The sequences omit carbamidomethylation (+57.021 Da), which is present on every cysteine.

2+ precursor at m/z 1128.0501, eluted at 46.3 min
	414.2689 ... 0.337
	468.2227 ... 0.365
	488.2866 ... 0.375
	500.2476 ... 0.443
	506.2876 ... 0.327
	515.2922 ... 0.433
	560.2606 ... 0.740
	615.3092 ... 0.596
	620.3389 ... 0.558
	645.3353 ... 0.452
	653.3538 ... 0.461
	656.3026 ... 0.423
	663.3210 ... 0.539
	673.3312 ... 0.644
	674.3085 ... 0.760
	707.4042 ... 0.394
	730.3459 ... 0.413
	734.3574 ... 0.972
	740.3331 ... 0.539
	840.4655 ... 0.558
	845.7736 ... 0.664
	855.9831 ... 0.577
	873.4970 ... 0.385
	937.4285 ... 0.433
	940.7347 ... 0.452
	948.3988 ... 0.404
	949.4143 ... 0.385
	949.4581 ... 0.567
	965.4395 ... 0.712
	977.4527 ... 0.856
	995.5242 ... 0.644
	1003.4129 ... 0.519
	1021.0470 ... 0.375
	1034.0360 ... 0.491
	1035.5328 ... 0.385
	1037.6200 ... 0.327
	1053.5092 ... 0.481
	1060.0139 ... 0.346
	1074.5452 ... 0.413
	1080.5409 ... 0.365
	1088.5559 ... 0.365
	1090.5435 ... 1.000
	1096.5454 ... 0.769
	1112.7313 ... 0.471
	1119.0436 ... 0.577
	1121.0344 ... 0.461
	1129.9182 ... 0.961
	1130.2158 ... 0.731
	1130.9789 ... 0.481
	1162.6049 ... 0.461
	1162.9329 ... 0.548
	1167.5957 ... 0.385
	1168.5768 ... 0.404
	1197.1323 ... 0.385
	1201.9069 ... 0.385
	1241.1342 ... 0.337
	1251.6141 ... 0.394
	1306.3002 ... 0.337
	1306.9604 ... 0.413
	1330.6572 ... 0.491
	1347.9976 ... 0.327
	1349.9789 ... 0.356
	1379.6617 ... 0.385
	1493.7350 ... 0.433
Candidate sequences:
#1 M(+15.99)NIGQIYETVLGWAGM(+15.99)NLGR	90%
Mods: oxidation on M1 and oxidation on M16
Calculated monoisotopic mass: 2254.0875 Da
Explained intensity: 19%
Order taken from the database: M1-I6, Y7-E8, T9-V10, G12-W13, G15-R20
Explained peaks:
| m/z | ion |
|---|---|
| 1090.54 | y10 |
| 734.36 | y7 |
| 977.45 | y9 |
| 965.44 | b8 |
| 673.33 | b6 |
| 1119.04 | prec-H2O²⁺ |
| 663.32 | y6 |
| 645.34 | a6 |
| 656.30 | b6-NH3 |

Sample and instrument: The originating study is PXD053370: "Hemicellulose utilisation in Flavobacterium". The sample analysed here came from Flavobacterium sp. F52. The sample: strain: DSM2064 (UW101); material: whole cells; medium: minimal A medium with xyloglucan. The digesting enzyme was trypsin. The mass spectrometer used for acquisition was Orbitrap Fusion.